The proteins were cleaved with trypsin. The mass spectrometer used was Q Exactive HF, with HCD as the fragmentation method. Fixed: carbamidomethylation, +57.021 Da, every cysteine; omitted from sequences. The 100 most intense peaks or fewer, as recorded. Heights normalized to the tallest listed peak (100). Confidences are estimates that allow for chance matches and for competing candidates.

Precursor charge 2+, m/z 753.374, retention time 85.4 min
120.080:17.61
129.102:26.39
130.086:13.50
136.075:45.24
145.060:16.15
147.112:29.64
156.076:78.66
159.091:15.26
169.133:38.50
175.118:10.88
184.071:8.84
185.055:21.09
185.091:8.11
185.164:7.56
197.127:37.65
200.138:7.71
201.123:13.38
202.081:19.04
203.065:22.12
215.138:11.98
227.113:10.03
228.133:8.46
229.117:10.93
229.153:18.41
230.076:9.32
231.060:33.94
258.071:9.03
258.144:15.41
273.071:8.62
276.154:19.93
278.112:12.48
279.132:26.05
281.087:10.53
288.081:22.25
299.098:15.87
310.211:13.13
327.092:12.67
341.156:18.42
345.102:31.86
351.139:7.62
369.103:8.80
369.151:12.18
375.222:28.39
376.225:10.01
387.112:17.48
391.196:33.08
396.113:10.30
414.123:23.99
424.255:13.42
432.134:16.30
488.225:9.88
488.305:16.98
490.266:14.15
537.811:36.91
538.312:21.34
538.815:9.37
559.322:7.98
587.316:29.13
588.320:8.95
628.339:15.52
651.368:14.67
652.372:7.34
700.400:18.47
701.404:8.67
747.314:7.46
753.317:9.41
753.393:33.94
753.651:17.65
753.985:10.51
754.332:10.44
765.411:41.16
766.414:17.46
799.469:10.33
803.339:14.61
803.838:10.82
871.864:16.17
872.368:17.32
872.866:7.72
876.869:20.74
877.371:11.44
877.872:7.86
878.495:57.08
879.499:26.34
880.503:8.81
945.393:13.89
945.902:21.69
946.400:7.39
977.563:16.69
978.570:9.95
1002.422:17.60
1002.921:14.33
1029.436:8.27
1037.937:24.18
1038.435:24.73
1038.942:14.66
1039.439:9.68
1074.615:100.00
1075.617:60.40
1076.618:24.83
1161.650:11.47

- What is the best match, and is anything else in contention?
  DDGGSPVINYIVEK (near certain)

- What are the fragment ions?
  [(147.112, "y1"), (276.154, "y2"), (375.222, "y3"), (488.305, "y4"), (651.368, "y5"), (765.411, "y6"), (878.495, "y7"), (977.563, "y8"), (1074.615, "y9"), (537.811, "y9²⁺"), (1161.650, "y10"), (231.060, "b2"), (288.081, "b3"), (345.102, "b4"), (432.134, "b5"), (129.102, "y1-H2O"), (130.086, "y1-NH3"), (258.144, "y2-H2O"), (327.092, "b4-H2O"), (414.123, "b5-H2O"), (203.065, "a2"), (184.071, "int. GGS-H2O"), (202.081, "int. GGS"), (230.076, "int. DGG"), (310.211, "int. PVI"), (391.196, "int. INY"), (424.255, "int. PVIN"), (490.266, "int. VINY"), (587.316, "int. PVINY"), (700.400, "int. PVINYI"), (136.075, "immonium Y"), (376.225, "y3+i"), (538.312, "y9²⁺+i"), (538.815, "y9²⁺+2i"), (588.320, "int. PVINY+i"), (652.372, "y5+i"), (701.404, "int. PVINYI+i"), (766.414, "y6+i"), (879.499, "y7+i"), (880.503, "y7+2i"), (978.570, "y8+i"), (1075.617, "y9+i"), (1076.618, "y9+2i")]

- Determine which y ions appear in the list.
  y1, y2, y3, y4, y5, y6, y7, y8, y9 and y10.